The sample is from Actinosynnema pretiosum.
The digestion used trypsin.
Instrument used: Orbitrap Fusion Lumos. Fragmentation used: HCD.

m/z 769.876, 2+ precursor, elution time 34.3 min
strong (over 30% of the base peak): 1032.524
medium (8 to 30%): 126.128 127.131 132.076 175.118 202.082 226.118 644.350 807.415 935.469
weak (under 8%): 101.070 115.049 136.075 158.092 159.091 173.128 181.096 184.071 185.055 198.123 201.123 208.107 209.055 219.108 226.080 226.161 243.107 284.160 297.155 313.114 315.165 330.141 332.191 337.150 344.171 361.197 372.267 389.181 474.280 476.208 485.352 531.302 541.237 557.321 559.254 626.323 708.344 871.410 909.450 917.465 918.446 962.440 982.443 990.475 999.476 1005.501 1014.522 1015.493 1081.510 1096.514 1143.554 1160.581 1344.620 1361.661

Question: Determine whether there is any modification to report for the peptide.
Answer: Yes. To be listed: oxidation on M9.

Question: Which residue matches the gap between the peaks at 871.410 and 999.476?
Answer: Between the peaks lies a gap of 128.066, matching glutamine (Q), for which the residue mass is 128.059.

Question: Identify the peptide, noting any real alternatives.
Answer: ISNQPQYSM[Oxidation]LWR, 99%

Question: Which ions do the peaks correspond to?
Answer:
ion	m/z
immonium Q	101.070
immonium Y	136.075
y1-NH3	158.092
immonium W	159.091
a2	173.128
y1	175.118
b2	201.123
b3-H2O	297.155
b3	315.165
internal SNQ	330.141
y2-NH3	344.171
y2	361.197
internal PQY	389.181
y3	474.280
y4-CH4SO	557.321
y5-CH4SO	644.350
y5	708.344
y6-CH4SO	807.415
y6	871.410
y7-CH4SO	935.469
y7-NH3	982.443
y7	999.476
y8-CH4SO	1032.524
y8	1096.514
y9-CH4SO	1160.581
y11-CH4SO	1361.661

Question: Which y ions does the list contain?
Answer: y1, y2, y3, y5, y6, y7 and y8.

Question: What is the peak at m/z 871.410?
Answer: The m/z 871.410 peak is y6, meaning the last 6 residues (YSMLWR), charge 1+.

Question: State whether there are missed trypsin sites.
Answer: No missed cleavages.

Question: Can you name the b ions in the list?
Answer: b2 and b3.